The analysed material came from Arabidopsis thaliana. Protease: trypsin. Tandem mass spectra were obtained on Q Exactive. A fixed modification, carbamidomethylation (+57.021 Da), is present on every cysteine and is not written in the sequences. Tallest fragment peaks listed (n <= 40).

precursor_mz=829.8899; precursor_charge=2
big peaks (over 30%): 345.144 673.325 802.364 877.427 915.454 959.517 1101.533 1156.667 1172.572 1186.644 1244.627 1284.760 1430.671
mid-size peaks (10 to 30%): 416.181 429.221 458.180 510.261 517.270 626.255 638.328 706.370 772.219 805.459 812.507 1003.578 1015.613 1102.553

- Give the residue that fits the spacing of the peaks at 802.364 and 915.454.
  gap=113.090; residue=leucine or isoleucine (L/I); residue mass=113.084

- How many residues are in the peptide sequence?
  Length: 14 residues.

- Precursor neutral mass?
  Mass (neutral) 1657.765 Da, computed as (m/z − 1.00728) × 2.

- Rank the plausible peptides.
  {"TQDAAAWLEYFESK": "almost certain, 99%"}

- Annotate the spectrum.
  1101.53 y8, 1172.57 y9, 673.33 y5, 915.45 y7, 345.14 b3, 802.36 y6, 510.26 y4, 416.18 b4

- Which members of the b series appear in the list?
  b3 and b4.

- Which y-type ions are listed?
  y4, y5, y6, y7, y8 and y9.

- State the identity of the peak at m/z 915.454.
  The signal at m/z 915.454 corresponds to y7, namely the last 7 residues (LEYFESK), charge 1+.

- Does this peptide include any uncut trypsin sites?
  Missed cleavages: none.